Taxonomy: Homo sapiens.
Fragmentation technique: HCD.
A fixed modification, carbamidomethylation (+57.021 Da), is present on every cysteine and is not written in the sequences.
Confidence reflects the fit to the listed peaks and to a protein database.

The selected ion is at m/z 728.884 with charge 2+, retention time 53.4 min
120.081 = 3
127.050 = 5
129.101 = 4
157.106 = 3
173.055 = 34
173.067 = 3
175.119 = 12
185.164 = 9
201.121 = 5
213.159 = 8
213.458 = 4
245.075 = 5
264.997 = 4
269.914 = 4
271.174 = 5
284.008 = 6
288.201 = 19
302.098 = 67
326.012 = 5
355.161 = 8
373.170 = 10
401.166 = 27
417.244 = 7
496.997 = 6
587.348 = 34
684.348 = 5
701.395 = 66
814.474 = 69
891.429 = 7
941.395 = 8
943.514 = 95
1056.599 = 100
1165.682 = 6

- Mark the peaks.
  y1 = 175.119 | y2 = 288.201 | y3 = 417.244 | y5 = 587.348 | y6 = 701.395 | y7 = 814.474 | y8 = 943.514 | y9 = 1056.599 | b2 = 173.055 | b3 = 302.098 | b4 = 401.166 | y1-18 = 157.106 | y2-17 = 271.174 | a4 = 373.170 | int VL-28 = 185.164 | int VL = 213.159 | int DE = 245.075

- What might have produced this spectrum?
  GDEVLEINGIEIR (0.99)

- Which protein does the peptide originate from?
  Protein PALS1 (PALS1, Q8N3R9), residues 298 to 310.

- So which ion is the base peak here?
  mz=1056.599; ion=y9; description=the last 9 residues (LEINGIEIR), charge 1+

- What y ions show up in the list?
  y1, y2, y3, y5, y6, y7, y8 and y9.